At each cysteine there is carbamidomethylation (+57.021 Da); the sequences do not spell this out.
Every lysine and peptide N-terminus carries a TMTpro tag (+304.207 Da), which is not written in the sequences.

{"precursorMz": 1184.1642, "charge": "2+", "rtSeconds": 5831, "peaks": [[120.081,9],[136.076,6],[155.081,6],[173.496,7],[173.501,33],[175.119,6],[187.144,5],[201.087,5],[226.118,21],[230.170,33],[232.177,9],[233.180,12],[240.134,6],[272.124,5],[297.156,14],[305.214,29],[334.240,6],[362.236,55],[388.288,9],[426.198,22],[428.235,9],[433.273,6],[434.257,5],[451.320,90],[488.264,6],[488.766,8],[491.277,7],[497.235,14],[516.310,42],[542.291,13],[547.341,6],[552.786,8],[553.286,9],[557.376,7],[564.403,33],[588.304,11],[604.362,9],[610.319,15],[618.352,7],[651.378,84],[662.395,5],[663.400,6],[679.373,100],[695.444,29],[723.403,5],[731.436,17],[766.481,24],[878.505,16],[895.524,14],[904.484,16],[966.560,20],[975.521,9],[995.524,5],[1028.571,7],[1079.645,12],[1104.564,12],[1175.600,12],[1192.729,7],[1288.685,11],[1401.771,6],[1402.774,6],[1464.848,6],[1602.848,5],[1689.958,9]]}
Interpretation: GPGYPQAEALLAEAMLK
Match probability: 99%
Elemental formula: C95[13C]14H177N21[15N]4O30S
Monoisotopic mass: 2366.3165 Da
Explained intensity: 71%
Bond coverage: 14 of 16
Protein match: Endophilin-A1 (Sh3gl2, O35179)
Species: Rattus norvegicus
Precursor neutral mass: 2366.314 Da
Interpreted peaks:
* 451.320 = y1
* 564.403 = y2
* 695.444 = y3
* 766.481 = y4
* 895.524 = y5
* 966.560 = y6
* 1079.645 = y7
* 1192.729 = y8
* 362.236 = b1
* 516.310 = b3
* 679.373 = b4
* 904.484 = b6
* 975.521 = b7
* 1104.564 = b8
* 1175.600 = b9
* 1288.685 = b10
* 1401.771 = b11
* 878.505 = y5-NH3
* 334.240 = a1
* 651.378 = a4
* 155.081 = int PG
* 201.087 = int AE
* 226.118 = int PQ
* 272.124 = int AEA
* 297.156 = int PQA
* 426.198 = int PQAE
* 497.235 = int PQAEA
* 610.319 = int PQAEAL
* 136.076 = imm. Y
* 305.214 = intact tag
* 1402.774 = b11 M+1

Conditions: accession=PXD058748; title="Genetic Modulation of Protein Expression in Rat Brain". Taxon: Rattus norvegicus. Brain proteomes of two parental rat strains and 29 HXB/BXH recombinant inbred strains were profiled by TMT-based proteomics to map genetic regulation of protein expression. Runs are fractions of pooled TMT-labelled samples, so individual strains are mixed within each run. The sample: material: whole brain. The protein sample was treated with trypsin for digestion. Peptides were fragmented with HCD and the spectra were recorded on Orbitrap Fusion.